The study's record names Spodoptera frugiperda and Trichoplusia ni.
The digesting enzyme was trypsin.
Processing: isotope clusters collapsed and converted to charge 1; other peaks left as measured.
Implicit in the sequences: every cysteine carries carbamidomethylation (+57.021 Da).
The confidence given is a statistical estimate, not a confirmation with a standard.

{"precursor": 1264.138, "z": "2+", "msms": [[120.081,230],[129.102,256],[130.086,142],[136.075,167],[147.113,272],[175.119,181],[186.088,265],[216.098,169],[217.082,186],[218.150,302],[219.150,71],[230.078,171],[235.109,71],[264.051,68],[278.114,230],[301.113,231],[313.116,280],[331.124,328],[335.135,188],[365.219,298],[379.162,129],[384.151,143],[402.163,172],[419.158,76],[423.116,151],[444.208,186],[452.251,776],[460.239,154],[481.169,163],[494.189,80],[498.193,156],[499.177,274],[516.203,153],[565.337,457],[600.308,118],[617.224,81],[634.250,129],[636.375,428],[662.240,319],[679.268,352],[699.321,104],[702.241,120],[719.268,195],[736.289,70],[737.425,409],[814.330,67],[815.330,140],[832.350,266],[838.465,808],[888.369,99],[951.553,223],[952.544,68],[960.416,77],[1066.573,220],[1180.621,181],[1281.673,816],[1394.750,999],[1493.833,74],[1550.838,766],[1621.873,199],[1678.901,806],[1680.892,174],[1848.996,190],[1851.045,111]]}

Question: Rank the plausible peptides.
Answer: ANDTNYGLGAGVITNDITTALSFAK, probability 99%

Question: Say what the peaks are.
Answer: y1 (147.113), y2 (218.150), y3 (365.219), y4 (452.251), y5 (565.337), y6 (636.375), y7 (737.425), y8 (838.465), y9 (951.553), y10 (1066.573), y11 (1180.621), y12 (1281.673), y13 (1394.750), y14 (1493.833), y15 (1550.838), y16 (1621.873), y17 (1678.901), y19 (1848.996), b2 (186.088), b3 (301.113), b4 (402.163), b5 (516.203), b6 (679.268), b7 (736.289), y1-H2O (129.102), y1-NH3 (130.086), b4-H2O (384.151), b5-H2O (498.193), b5-NH3 (499.177), b6-NH3 (662.240), b7-NH3 (719.268), b8-NH3 (832.350), b9-H2O (888.369), b10-NH3 (960.416), internal TN (216.098), internal DT (217.082), internal ND (230.078), internal SF (235.109), internal NY (278.114), internal NDT-H2O (313.116), internal NDT (331.124), internal NYG (335.135), internal TNY (379.162), internal ITND (444.208), internal DTNY (494.189), immonium F (120.081), immonium Y (136.075)

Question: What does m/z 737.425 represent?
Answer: m/z 737.425 is y7: the last 7 residues (TALSFAK), charge 1+.

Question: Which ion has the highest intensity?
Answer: Peak m/z 1394.750 -> y13: the last 13 residues (ITNDITTALSFAK), charge 1+.